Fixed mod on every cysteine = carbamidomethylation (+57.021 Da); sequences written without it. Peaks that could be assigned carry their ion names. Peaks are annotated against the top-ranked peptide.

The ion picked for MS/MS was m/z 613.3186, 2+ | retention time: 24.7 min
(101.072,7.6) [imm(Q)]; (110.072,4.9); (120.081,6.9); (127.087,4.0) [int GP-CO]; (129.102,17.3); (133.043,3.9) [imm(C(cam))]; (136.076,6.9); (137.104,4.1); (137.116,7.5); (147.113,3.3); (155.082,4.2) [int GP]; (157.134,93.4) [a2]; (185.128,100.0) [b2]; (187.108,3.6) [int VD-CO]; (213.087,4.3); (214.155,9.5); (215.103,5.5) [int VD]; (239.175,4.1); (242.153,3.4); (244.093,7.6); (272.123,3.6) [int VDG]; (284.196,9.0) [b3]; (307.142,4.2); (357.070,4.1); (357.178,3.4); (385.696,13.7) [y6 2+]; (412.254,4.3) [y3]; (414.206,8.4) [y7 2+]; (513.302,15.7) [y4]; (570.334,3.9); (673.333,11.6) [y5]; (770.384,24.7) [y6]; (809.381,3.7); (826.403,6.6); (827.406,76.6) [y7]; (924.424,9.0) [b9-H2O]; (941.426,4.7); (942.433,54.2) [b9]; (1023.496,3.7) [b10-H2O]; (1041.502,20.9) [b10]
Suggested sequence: ALVDGPCTQVR[Label:13C(6)15N(4)]
Assignment confidence: probable, 90%
Modified residues: a heavy SILAC label on R11
Theoretical neutral mass: 1224.6160 Da
Intensity explained: 81%
Cleavages seen: 9 of 10
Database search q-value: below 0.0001
Source protein: Large ribosomal subunit protein eL14 (RPL14, P50914)
Location: 36-46
Taxon: Homo sapiens
Order not shown by the fragments: A1-L2

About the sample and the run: Sample organism: Homo sapiens. The proteins underwent trypsin digestion. Acquisition details: instrument Q Exactive, fragmentation HCD.